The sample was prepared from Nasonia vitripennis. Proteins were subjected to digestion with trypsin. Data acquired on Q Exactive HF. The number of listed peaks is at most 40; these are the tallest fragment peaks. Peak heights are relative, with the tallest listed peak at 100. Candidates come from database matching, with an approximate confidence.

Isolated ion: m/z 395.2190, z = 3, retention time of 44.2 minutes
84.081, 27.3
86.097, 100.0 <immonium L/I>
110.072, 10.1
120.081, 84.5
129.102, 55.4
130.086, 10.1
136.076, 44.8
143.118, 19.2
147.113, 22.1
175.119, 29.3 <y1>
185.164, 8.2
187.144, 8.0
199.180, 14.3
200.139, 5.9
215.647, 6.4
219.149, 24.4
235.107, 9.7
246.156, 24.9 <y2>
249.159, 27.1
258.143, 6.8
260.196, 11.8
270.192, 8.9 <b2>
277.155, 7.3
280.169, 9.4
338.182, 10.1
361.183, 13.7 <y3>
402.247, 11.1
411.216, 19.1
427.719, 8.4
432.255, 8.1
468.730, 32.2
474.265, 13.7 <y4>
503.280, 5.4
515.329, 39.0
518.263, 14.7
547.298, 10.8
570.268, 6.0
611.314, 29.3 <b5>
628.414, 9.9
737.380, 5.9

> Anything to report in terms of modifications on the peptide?
Nope.

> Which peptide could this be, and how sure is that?
1) RLPEDVLDAR (confidence 99%)